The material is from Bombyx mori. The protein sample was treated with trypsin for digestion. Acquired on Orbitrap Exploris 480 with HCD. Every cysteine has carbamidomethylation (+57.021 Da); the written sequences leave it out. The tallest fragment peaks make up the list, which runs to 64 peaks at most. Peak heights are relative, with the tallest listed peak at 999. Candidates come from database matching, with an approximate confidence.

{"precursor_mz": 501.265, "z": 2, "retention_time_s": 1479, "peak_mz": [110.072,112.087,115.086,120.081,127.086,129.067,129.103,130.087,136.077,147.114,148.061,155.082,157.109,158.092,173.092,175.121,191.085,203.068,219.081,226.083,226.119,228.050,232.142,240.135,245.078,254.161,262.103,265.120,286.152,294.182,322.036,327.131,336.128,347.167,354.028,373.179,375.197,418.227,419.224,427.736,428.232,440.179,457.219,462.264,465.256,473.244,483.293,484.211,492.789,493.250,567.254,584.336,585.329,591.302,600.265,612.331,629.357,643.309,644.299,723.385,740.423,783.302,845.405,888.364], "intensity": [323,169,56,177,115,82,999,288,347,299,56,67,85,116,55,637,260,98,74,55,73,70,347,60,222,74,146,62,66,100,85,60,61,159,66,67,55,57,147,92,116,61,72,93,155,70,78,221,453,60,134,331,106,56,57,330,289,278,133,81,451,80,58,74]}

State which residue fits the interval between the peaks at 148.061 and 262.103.
For a gap of 114.042, the match is asparagine (N), with residue mass 114.043.

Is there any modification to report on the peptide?
Negative.

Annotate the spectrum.
148.061: y1 +E
262.103: y2 +N
845.405: y7
254.161: b2 +RP
465.256: b4 +PN
612.331: b5 +F
740.423: b6 +K
427.736: b7^2 +N
245.078: y2-NH3
373.179: y3-NH3
723.385: b6-NH3
419.224: b7-NH3^2
112.087: imm R-NH3
120.081: imm F

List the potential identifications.
1. RPPNFKNE - confident

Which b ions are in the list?
b2, b4, b5, b6 and b7.

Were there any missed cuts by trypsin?
1 altogether: after K6.

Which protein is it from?
Probable enoyl-CoA hydratase, mitochondrial (101745599, A0A8R2QYV5), residues 289 to 296.

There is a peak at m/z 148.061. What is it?
The peak at m/z 148.061 belongs to y1, i.e. the last residue (E), charge 1+.